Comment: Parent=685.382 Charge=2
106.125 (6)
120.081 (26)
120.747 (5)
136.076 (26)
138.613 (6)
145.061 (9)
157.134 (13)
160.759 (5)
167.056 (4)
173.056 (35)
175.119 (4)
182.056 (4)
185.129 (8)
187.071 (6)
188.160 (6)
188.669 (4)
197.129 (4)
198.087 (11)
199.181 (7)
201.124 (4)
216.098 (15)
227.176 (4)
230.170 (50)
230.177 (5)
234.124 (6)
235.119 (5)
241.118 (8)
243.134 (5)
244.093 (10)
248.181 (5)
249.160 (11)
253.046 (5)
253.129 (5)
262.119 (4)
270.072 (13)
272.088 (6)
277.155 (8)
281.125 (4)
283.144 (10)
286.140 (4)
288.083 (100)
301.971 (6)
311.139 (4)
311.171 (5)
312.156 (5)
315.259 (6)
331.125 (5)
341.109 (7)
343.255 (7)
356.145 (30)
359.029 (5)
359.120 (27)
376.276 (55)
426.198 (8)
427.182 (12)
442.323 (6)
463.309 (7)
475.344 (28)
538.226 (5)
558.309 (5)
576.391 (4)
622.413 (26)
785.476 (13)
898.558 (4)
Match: DGDALLYFVK[TMT6plex]
Estimated probability: 0.99
Other candidates: nothing close
Modifications: a TMT 6/10/11-plex tag on K10; Elemental formula: C62[13C]4H101N12[15N]O18; Theoretical neutral mass: 1368.7492 Da; Backbone bonds with an ion: 8 of 9; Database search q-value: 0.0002; Species: Drosophila melanogaster; Observed mass: 1368.749 Da
Ions assigned:
* 288.083 = b3
* 376.276 = y1
* 230.170 = whole tag
* 173.056 = b2
* 475.344 = y2
* 359.120 = b4
* 622.413 = y3
* 120.081 = imm. F
* 136.076 = imm. Y
* 157.134 = int. AL-CO
* 785.476 = y4
* 270.072 = b3-H2O
* 249.160 = int. LY-CO
* 244.093 = int. GDA
* 283.144 = int. YF-CO
* 145.061 = a2
* 185.129 = int. AL
* 277.155 = int. LY
* 199.181 = int. LL-CO
* 341.109 = b4-H2O
* 187.071 = int. DA
* 331.125 = a4
* 311.139 = int. YF
* 898.558 = y5
* 227.176 = int. LL

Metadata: The specimen is from Drosophila melanogaster. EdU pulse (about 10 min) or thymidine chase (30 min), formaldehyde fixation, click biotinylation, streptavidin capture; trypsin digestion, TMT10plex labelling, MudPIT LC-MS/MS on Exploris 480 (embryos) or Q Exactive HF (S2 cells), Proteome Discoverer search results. Experimental condition: material: whole embryos; time: 3-5 h after egg laying (post-MZT); extract: iPOND streptavidin pull-down of EdU-labelled nascent chromatin; multiplexed conditions: EdU pulse and thymidine chase replicates. Digestion enzyme: trypsin. Fragmentation = HCD.